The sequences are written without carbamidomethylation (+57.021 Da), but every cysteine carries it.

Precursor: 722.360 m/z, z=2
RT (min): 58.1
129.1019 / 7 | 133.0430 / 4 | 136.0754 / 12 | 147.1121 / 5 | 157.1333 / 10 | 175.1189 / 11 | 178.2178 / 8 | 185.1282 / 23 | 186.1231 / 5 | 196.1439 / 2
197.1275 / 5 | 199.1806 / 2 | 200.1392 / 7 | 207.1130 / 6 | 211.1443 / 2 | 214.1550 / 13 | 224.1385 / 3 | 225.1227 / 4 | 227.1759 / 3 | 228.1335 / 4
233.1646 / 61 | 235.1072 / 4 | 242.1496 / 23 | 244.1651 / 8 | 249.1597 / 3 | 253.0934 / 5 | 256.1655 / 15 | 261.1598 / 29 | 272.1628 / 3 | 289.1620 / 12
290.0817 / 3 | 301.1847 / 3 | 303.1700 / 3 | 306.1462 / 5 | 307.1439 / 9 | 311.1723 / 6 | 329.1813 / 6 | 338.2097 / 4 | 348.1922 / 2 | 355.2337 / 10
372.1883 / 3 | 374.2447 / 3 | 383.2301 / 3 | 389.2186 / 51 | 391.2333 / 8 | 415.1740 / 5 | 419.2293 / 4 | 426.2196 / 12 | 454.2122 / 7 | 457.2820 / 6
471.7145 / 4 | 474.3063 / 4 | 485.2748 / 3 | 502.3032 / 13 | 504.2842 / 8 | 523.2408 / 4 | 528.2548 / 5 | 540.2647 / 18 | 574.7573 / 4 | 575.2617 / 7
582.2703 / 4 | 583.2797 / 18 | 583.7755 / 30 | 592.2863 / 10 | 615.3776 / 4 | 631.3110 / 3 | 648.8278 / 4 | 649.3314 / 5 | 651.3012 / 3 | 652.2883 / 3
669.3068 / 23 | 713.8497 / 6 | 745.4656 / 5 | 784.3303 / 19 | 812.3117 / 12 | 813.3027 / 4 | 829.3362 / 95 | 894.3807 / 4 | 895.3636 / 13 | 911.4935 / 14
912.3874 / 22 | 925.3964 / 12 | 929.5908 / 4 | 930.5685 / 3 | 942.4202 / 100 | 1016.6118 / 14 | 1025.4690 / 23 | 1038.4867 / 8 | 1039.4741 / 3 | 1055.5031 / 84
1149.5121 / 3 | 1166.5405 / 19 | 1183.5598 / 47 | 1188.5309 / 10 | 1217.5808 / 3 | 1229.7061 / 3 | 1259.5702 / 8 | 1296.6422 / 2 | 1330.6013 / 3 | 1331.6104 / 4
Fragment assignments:
  175.1189 y(1)
  289.1620 y(2)
  426.2196 y(3)
  540.2647 y(4)
  669.3068 y(5)
  829.3362 y(6)
  415.1740 y(6)^2+
  942.4202 y(7)
  471.7145 y(7)^2+
  1055.5031 y(8)
  528.2548 y(8)^2+
  1183.5598 y(9)
  592.2863 y(9)^2+
  1296.6422 y(10)
  648.8278 y(10)^2+
  261.1598 b(2)
  389.2186 b(3)
  502.3032 b(4)
  523.2408 y(4)-17
  651.3012 y(5)-18
  812.3117 y(6)-17
  925.3964 y(7)-17
  1038.4867 y(8)-17
  1166.5405 y(9)-17
  583.2797 y(9)-18^2+
  583.7755 y(9)-17^2+
  372.1883 b(3)-17
  485.2748 b(4)-17
  233.1646 a(2)
  474.3063 a(4)
  713.8497 precursor-17^2+
  199.1806 internal LL-28
  214.1550 internal LQ-28
  227.1759 internal LL
  242.1496 internal LQ
  290.0817 internal CE
  355.2337 internal LQL
  133.0430 immonium C(cam)
  649.3314 y(10)^2+ iso1
Plausible peptides:
1) FLQLLCENHNR | 0.99
Chemical formula: C62H98N20O18S
Theoretical neutral mass: 1442.7089 Da
Order taken from the database: none
Likely co-fragmented peptide: IAAYLQSDQFCK, 2+, precursor 722.35. Ions: y(1) 147.1121, b(2) 185.1282, b(3) 256.1655, y(2) 307.1439, b(4) 419.2293, y(3) 454.2122, y(4) 582.2703, y(6) 784.3303, y(7) 912.3874, y(8) 1025.4690, y(9) 1188.5309, y(10) 1259.5702, y(11) 1330.6013

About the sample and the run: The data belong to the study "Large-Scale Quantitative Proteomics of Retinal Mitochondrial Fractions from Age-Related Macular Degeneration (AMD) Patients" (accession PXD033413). The sample comes from Homo sapiens. Sample conditions: material: retinal pigment epithelium, organelle-enriched fraction; clinical group: no AMD (Minnesota Grading System stage 1). Enzymatic digestion was performed using trypsin. Data were collected on Orbitrap Fusion Lumos.